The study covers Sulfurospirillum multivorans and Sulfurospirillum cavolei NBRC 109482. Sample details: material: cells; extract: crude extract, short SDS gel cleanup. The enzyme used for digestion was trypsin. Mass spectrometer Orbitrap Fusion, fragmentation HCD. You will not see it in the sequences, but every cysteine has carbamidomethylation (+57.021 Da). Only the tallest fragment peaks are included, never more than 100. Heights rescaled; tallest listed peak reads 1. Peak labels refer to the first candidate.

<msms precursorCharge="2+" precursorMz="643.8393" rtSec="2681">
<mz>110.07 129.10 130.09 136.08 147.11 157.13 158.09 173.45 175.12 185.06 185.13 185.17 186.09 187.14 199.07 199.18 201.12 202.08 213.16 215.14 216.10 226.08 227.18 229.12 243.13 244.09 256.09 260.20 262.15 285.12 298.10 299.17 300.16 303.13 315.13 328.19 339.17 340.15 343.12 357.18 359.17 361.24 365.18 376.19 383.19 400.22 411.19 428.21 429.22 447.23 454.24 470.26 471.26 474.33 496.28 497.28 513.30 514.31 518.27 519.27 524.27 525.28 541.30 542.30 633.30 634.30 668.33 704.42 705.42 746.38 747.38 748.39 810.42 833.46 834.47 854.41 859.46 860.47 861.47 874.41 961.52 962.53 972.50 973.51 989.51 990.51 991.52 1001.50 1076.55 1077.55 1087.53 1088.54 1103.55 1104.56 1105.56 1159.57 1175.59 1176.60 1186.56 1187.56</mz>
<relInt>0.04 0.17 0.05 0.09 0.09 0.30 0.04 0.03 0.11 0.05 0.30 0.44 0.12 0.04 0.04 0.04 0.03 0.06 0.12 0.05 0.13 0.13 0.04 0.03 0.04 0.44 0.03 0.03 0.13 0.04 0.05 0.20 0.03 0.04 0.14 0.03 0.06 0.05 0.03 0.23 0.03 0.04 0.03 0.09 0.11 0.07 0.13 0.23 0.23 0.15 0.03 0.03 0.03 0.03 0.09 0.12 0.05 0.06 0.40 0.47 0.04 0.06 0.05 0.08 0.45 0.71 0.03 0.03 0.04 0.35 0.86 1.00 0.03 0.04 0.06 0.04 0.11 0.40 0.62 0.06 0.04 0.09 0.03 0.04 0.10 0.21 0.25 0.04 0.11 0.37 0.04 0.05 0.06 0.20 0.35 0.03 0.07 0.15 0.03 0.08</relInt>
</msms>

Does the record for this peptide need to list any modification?
None.

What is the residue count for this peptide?
Number of residues: 12.

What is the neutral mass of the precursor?
It is 1285.664 Da, since (m/z − 1.00728) × 2 gives that value.

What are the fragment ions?
633.30 y6, 518.27 y5, 746.38 y7, 185.13 b2, 157.13 a2, 357.18 int. NEL, 429.22 y4-H2O, 428.21 b4, 299.17 b3, 447.23 y4, 315.13 int. ANE, 262.15 y2, 411.19 b4-NH3, 859.46 y8, 175.12 y1, 376.19 y3, 400.22 a4, 339.17 int. NEL-H2O, 541.30 b5, 513.30 a5, 524.27 b5-NH3, 158.09 y1-NH3, 359.17 y3-NH3, 365.18 y7-NH3²⁺, 470.26 int. NELL, 300.16 int. LDA

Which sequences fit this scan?
1) LANELLDAANSR 99%

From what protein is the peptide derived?
Small ribosomal subunit protein uS7 (rpsG, A0AA86AK67, Sulfurospirillum multivorans), residues 120 to 131.

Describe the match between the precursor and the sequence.
Taking 643.8386 as the calculated m/z, the error equals +1.1 ppm.

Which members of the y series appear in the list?
y1, y2, y3, y4, y5, y6, y7 and y8.